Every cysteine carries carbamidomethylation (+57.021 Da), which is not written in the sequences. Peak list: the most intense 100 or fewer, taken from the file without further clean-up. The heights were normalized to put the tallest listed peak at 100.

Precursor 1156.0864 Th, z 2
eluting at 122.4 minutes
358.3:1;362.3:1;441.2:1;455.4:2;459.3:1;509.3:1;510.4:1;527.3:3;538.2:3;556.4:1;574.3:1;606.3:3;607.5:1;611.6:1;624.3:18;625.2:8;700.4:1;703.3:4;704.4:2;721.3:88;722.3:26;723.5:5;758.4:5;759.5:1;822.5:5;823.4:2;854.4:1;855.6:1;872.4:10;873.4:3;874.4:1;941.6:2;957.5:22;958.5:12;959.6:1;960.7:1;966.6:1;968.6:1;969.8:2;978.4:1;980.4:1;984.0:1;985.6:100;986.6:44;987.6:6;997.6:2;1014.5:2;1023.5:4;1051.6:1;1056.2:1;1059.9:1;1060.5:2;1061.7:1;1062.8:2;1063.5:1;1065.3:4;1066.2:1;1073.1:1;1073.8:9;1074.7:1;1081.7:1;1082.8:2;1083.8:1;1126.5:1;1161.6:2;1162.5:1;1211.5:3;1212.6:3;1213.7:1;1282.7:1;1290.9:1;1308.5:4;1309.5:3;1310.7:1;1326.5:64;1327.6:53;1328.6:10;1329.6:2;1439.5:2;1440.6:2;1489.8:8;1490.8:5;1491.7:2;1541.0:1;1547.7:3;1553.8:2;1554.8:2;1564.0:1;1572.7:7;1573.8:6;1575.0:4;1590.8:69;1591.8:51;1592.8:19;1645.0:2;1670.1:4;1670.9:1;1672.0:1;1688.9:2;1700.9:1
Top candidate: VLERIFNIPEDYTPPPYTF, probability 0.99
PTMs: none; Monoisotopic mass: 2310.1572 Da; Precursor mass error: +0.4 ppm; Intensity explained: 80%; Bonds covered: 9 of 18; Source protein: Uncharacterized hydrolase C25B8.12c (SPAC25B8.12c, Q9UTA6); Organism: Schizosaccharomyces pombe; Stretches of unproven order: V1-F6, E10-Y12, P16-T18
Fragment ions: 527.3: y4 | 624.3: y5 | 625.2: y5+i | 703.3: y6-H2O | 704.4: y6-H2O+i | 721.3: y6 | 722.3: y6+i | 758.4: b6 | 759.5: b6+i | 822.5: y7 | 823.4: y7+i | 872.4: b7 | 873.4: b7+i | 957.5: a8 | 985.6: b8 | 986.6: b8+i | 1073.8: b18^2 | 1082.8: b9 | 1083.8: b9+i | 1308.5: y11-H2O | 1309.5: y11-H2O+i | 1326.5: y11 | 1327.6: y11+i | 1439.5: y12 | 1440.6: y12+i | 1489.8: b12 | 1490.8: b12+i | 1553.8: y13 | 1554.8: y13+i | 1572.7: b13-H2O | 1590.8: b13 | 1591.8: b13+i

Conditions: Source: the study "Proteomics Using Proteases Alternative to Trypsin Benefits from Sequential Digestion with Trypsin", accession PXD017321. The sample was prepared from Schizosaccharomyces pombe OY26. Recorded for this sample: strain: oy26; material: whole cell lysate; extract: in-gel digest with GluC. Proteolysis was carried out with Glu-C. Spectra from LTQ Orbitrap Elite, fragmentation method CID. Fragment m/z values are accurate only to about 0.5.